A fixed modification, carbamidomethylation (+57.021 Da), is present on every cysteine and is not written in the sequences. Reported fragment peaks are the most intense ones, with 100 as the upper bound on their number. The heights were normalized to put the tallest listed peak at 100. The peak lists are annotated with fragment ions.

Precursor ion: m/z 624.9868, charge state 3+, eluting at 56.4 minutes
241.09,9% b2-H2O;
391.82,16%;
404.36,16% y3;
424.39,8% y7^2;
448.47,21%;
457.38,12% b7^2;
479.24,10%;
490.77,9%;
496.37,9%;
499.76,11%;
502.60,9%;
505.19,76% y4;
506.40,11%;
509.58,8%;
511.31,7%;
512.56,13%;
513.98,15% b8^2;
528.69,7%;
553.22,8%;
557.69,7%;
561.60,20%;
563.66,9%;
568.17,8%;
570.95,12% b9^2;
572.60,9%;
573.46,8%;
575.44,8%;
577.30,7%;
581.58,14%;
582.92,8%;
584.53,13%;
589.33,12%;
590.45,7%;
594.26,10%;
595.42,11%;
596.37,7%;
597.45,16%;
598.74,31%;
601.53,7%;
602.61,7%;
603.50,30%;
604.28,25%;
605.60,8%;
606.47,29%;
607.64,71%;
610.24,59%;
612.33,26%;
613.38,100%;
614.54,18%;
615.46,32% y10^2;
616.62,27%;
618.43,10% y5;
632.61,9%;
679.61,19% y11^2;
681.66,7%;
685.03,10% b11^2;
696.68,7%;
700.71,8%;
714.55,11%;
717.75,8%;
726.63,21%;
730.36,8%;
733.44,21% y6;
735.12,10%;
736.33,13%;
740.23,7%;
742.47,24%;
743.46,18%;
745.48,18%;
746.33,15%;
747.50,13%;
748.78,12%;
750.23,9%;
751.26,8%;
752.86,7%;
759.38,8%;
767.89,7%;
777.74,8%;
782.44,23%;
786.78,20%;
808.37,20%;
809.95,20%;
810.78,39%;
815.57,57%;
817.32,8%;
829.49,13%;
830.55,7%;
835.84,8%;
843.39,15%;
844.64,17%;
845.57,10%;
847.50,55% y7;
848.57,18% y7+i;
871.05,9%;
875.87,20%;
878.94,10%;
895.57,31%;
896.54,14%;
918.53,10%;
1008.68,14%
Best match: EEEQQRLINDLTTQR - 0.99
Elemental formula: C76H129N25O30 | Theoretical neutral mass: 1871.9337 Da | Explained intensity: 19% | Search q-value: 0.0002 | Residues the ladder does not order: E1-Q4, R6-L7, T13-R15

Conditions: This sample is of Mus musculus origin. Digestion enzyme: trypsin. The mass spectrometer used was LTQ Orbitrap Elite, with CID as the fragmentation method. Low-resolution MS/MS; allow 0.5 m/z on fragment masses.